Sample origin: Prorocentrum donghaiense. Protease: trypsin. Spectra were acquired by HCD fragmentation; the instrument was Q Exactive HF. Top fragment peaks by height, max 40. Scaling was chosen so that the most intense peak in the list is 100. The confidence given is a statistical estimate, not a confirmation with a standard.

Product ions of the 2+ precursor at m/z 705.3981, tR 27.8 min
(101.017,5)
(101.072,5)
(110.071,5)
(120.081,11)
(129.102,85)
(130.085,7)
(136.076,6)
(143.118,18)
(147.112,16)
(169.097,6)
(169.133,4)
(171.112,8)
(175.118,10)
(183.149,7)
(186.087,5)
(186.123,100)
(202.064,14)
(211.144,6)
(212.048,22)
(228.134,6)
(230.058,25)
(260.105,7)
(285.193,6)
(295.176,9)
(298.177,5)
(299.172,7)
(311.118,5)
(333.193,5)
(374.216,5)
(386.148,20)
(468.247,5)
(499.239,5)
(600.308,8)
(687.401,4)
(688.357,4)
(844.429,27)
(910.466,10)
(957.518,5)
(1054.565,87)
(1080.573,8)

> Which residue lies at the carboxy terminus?
Arginine [R].

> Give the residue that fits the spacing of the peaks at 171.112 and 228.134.
The gap is 57.022, which matches glycine (G), residue mass 57.021.

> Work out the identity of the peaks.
{"175.118": "y1 +R", "374.216": "y3 +AQ", "600.308": "y5 +PE", "844.429": "y7 +PF", "957.518": "y8 +L", "1054.565": "y9 +P", "171.112": "b2 +AV", "228.134": "b3 +G", "143.118": "a2", "285.193": "int(VGK)", "101.072": "immonium Q", "120.081": "immonium F"}

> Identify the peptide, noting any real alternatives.
1) AVGKPLPFPEAQR: very high

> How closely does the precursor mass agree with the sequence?
The mass error is -0.7 ppm, as the calculated m/z is 705.3986.

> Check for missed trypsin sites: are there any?
No, none.

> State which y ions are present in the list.
y1, y3, y5, y7, y8 and y9.

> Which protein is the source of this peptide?
MacB-like periplasmic core domain-containing protein (PCOR1329_LOCUS34979, A0ABN9T3S6, Prorocentrum cordatum), residues 269 to 281.